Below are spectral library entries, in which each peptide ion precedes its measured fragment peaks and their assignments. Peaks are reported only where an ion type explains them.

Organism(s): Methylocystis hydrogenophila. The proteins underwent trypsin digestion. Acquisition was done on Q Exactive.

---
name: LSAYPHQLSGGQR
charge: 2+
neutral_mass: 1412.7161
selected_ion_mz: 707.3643
mz_values: [979.5102,490.2573,254.1499,175.1192,441.7300,745.3959,272.1594,136.0759,407.2300,617.3428,882.4528,571.7920,186.0873,504.2497,910.4741,650.8235,235.1201,242.1512,201.1236,183.1128,607.3102,110.0718,698.3500,651.3370,1142.5769,417.2174,363.1785,481.7476,173.1289,285.1678,159.0769,481.2531,1213.5973,244.1657,797.3911,158.0925,322.1405,435.2248]
intensity_values: [100.0,77.9,48.4,29.0,24.4,24.0,19.9,18.7,17.5,17.3,16.8,16.0,15.7,15.4,15.2,15.1,15.1,14.4,14.1,11.4,10.6,8.6,8.4,7.9,6.5,5.1,3.9,3.8,3.6,3.6,3.4,3.3,3.3,2.9,2.7,2.4,2.4,2.4]
annotation: ["y9","y9^2","b3-18","y1","y8^2","y7","b3","imm. Y","a4","y6","y8","y10^2","int. GQ","y5","b8","y12^2","int. PH","int. QL","b2","b2-18","y11^2","imm. H","p-18^2","b6-18","y10","y4","int. PHQ","y9-17^2","a2","y2-18","int. SA","y9-18^2","y11","a3","b7","y1-17","int. SAY","b4"]
Probability correct: 0.99

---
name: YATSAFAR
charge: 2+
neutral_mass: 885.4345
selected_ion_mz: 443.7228
mz_values: [136.0757,207.1129,652.3415,235.1075,551.2942,723.3775,464.2614,353.1877,175.1189,393.2254,705.3698,74.0609,434.7197,171.0771,161.0926,189.0880,317.6693,173.0923,120.0812,246.1558,336.1550,376.1987,229.1300,158.0929,634.3289]
intensity_values: [100.0,62.0,57.9,27.6,21.4,20.2,15.1,12.8,12.0,7.9,7.0,4.9,3.4,3.4,3.2,3.1,2.8,2.5,2.5,2.4,2.3,2.1,2.1,2.0,1.2]
annotation: ["imm. Y","a2","y6","b2","y5","y7","y4","y7-18^2","y1","y3","y7-18","imm. T","p-18^2","int. TS-18","int. TS-28","int. TS","y6-18^2","int. AT","imm. F","y2","b3","y3-17","y2-17","y1-17","y6-18"]
Probability correct: 0.99